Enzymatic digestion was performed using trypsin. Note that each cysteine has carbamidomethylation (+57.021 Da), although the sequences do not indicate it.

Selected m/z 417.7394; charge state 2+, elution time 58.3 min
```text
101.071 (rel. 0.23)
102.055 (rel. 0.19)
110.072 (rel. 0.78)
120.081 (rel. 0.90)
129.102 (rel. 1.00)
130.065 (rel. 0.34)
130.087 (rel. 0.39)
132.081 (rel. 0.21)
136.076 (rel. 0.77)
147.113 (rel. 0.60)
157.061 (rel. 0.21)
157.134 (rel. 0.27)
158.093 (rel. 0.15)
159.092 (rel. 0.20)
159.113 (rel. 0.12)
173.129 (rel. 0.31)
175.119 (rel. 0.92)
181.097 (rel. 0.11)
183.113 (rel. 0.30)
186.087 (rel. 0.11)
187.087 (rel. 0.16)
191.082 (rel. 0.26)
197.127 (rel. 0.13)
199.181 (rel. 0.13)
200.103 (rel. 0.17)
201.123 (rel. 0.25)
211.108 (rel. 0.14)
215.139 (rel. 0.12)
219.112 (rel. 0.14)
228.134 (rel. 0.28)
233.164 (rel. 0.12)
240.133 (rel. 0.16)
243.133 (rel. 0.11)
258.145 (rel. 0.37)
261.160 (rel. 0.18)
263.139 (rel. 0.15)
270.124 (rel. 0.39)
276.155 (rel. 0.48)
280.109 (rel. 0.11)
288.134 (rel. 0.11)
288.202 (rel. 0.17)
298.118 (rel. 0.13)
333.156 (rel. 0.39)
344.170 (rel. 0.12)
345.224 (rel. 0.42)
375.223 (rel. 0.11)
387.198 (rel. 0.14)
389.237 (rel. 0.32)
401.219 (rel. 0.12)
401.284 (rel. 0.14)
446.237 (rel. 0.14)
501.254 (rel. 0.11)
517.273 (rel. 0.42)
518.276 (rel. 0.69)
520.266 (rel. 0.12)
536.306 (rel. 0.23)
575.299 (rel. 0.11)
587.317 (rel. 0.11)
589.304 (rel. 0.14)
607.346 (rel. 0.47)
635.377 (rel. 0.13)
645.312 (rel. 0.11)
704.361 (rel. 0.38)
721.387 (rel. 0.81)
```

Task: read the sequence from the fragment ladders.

Precursor m/z 417.7394, charge 2+, neutral mass 833.464 Da.

y ladder, starting at 19.018 for water plus a proton, read from the C-terminus:
y1 147.113: +128.095 = K
y2 276.155: +129.042 = E
y3 389.237: +113.082 = L/I
y4 536.306: +147.069 = F
y5 607.346: +71.040 = A
y6 721.387: +114.041 = N
Interval from the last y ion to the full peptide (MH+): 113.08 = L/I

b ladder (N-terminus first), start = proton (1.007):
b2 228.134: +227.127 = perhaps A + R, or L/I + N, or Q + V (order unknown)
b4 446.237: +218.103 = perhaps A + F (order unknown)
How far from the last b ion to MH+ minus water? 370.22 = an unassigned stretch

Record: peptide INAFIEK, matched; mass 833.465 Da, calculated. These steps cannot tell L from I.

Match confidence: probable
Annotation:
| m/z | ion |
|---|---|
| 147.113 | y1 |
| 276.155 | y2 |
| 389.237 | y3 |
| 536.306 | y4 |
| 607.346 | y5 |
| 721.387 | y6 |
| 228.134 | b2 |
| 446.237 | b4 |
| 129.102 | y1-18 |
| 130.087 | y1-17 |
| 258.145 | y2-18 |
| 704.361 | y6-17 |
| 211.108 | b2-17 |
| 333.156 | internal NAF |
| 102.055 | immonium E |
| 120.081 | immonium F |